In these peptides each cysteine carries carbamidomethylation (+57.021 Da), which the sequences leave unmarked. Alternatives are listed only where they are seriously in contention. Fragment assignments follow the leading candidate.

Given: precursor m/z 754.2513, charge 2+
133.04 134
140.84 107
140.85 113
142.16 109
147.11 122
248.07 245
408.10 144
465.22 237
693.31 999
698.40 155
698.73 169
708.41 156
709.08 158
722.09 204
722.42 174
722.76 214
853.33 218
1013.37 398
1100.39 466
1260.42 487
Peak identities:
mz,ion
133.04,C(cam) immonium
147.11,y1
248.07,b2
408.10,b3
465.22,y4
693.31,y6
853.33,y7
1013.37,y8
1100.39,y9
1260.42,y10
Peptide call: SCCSCCPMSCAK, probability 99%
PTMs: only the fixed ones; Molecular formula: C53H90N18O21S6; Calculated monoisotopic mass: 1506.4852 Da; Error: +1.9 ppm; Cleavages seen: 7 of 11; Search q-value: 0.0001; Protein match: Metallothionein-1A (MT1A, P04731); Residues: 32-43; Order not shown by the fragments: S1-C2, P7-M8, S9-A11

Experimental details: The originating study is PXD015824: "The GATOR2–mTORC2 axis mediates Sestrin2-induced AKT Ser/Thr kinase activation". Sample: Homo sapiens. Conditions of this sample: strain: HepG2; material: cell lysate; extract: anti-Flag pull-down; time: 24 h after adenovirus. Protease for the digest: trypsin. Fragmentation was carried out by HCD, with Orbitrap Fusion as the instrument.